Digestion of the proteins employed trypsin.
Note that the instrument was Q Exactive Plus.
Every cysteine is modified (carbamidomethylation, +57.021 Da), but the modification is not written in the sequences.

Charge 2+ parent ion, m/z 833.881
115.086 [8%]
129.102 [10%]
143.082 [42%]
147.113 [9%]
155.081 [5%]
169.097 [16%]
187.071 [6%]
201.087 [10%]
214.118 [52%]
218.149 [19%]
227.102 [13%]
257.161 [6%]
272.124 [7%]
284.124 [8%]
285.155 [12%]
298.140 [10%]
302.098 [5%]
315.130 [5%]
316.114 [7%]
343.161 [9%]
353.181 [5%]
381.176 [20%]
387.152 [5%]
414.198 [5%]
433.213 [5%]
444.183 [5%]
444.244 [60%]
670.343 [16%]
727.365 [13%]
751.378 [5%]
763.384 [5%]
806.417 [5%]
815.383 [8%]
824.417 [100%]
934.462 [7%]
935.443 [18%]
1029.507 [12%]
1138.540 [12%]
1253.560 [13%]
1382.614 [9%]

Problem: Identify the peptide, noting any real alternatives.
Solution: AAAAEDGEQPGPEPEAK (99%)

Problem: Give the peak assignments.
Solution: 115.086 is a2, 129.102 is y1-H2O, 143.082 is b2, 147.113 is y1, 155.081 is int(PG), 187.071 is int(GE), 201.087 is int(AE), 214.118 is b3, 218.149 is y2, 227.102 is int(PE), 257.161 is a4, 272.124 is int(AAE), 284.124 is int(GPE), 285.155 is b4, 298.140 is int(PEA), 302.098 is int(EDG), 315.130 is int(GEQ), 316.114 is int(AED), 343.161 is int(AAAE), 381.176 is int(PGPE), 387.152 is int(AAED), 414.198 is b5, 444.244 is y4, 670.343 is y6, 727.365 is y7, 824.417 is y8, 934.462 is y9-H2O, 935.443 is y9-NH3, 1138.540 is y11, 1253.560 is y12, 1382.614 is y13

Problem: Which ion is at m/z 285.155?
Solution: Ion b4 is the peak at m/z 285.155: the first 4 residues (AAAA), charge 1+.

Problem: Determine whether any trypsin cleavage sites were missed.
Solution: No site was missed.

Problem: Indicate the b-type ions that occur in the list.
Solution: b2, b3, b4 and b5.